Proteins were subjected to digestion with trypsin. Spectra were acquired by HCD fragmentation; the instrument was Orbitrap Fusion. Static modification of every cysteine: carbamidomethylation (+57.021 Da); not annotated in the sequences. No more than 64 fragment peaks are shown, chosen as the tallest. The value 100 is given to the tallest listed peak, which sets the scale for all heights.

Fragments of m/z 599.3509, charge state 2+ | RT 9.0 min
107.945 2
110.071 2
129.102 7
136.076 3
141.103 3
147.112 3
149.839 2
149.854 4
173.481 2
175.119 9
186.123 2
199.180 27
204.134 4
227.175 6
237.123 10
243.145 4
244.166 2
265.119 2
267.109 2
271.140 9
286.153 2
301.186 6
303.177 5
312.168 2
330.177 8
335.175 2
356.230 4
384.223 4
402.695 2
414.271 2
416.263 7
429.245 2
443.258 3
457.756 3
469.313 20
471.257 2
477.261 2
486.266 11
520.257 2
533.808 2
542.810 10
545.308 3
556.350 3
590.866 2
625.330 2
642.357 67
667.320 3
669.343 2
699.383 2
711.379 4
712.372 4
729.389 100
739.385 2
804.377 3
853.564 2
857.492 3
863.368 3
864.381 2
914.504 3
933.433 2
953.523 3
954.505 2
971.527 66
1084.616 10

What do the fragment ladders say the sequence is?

For the precursor at m/z 599.3509 in charge state 2+, the neutral mass is 1196.687 Da.

y series from the C-terminal end, starting value H2O + H+ (19.018):
y1 175.119: +156.101 = R
y2 303.177: +128.058 = Q
y3 416.263: +113.086 = L/I
y4 545.308: +129.045 = E
y5 642.357: +97.049 = P
y6 729.389: +87.032 = S
y(n) 971.527: +242.138 = a gap that could be E + L/I, or K + N
y(n) 1084.616: +113.089 = L/I
What remains between the final y ion and the whole peptide (MH+)? 113.08 = L/I

b series, read from the N-terminus, starting from a proton (1.007):
b2 227.175: +226.168 = maybe L/I + L/I
b(n) 469.313: +242.138 = a gap that could be E + L/I, or K + N
b(n) 556.350: +87.037 = S

The steps fix LL[242.138]SPELQR, where a mass stands for residues that they leave open. L is written for L/I.

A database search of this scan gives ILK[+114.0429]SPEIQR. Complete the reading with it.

242.138: K[+114.0429], 242.138 by calculation
Total: 1196.688 Da calculated, 1196.687 Da from the precursor.

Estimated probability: 99%
Explained peaks:
y6	729.389
y5	642.357
y7	971.527
a2	199.180
b3	469.313
y7(2+)	486.266
y8(2+)	542.810
y8	1084.616
y1	175.119
int(K[+114.0429]S)	330.177
y3	416.263
b2	227.175
y2	303.177
y6-18	711.379
int(LK[+114.0429])	356.230
int(LK[+114.0429]S)	443.258
y4	545.308
y7-18	953.523
b4	556.350
y7-17	954.505
y5-17	625.330
y7-18(2+)	477.261
int(K[+114.0429]S-18)	312.168
y2-17	286.153
y8-18(2+)	533.808